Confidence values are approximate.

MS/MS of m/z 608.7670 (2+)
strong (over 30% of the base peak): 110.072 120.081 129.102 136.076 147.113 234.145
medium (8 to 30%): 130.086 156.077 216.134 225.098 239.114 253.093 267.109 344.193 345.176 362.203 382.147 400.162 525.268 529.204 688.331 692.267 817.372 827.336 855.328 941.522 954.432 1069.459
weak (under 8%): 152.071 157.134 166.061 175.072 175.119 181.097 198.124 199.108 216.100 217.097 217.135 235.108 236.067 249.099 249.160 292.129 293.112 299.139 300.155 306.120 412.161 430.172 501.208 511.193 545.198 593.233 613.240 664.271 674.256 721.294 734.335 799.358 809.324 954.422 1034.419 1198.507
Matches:
#1 FDHEYYQSK 0.99
Mods: none | Elemental formula: C56H73N13O18 | Theoretical neutral mass: 1215.5197 Da | Precursor mass error: -0.2 ppm | Backbone bonds with an ion: 8 of 8 | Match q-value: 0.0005 | Precursor neutral mass: 1215.519 Da | Residues the ladder does not order: none
Annotation: 147.113 -> y1; 234.145 -> y2; 362.203 -> y3; 525.268 -> y4; 688.331 -> y5; 817.372 -> y6; 954.432 -> y7; 1069.459 -> y8; 400.162 -> b3; 529.204 -> b4; 692.267 -> b5; 855.328 -> b6; 129.102 -> y1-H2O; 130.086 -> y1-NH3; 216.134 -> y2-H2O; 344.193 -> y3-H2O; 345.176 -> y3-NH3; 799.358 -> y6-H2O; 382.147 -> b3-H2O; 511.193 -> b4-H2O; 674.256 -> b5-H2O; 235.108 -> a2; 501.208 -> a4; 664.271 -> a5; 827.336 -> a6; 216.100 -> int. QS; 225.098 -> int. DH-CO; 239.114 -> int. HE-CO; 249.099 -> int. HE-H2O; 253.093 -> int. DH; 267.109 -> int. HE; 292.129 -> int. YQ; 293.112 -> int. EY; 412.161 -> int. HEY-H2O; 430.172 -> int. HEY; 545.198 -> int. DHEY; 593.233 -> int. HEYY; 110.072 -> imm(H); 120.081 -> imm(F); 136.076 -> imm(Y); 217.135 -> y2-H2O iso1

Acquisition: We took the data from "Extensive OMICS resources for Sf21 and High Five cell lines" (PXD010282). Organisms in this study: Spodoptera frugiperda and Trichoplusia ni. The sample: strain: Sf21; material: cells; extract: tryptic peptides, high pH reversed-phase prefractionated; method: MaxQuant Andromeda peak list, HCD FTMS. The proteins underwent trypsin digestion. Multiply charged fragments may be listed at their singly charged m/z, since the data were charge-deconvoluted.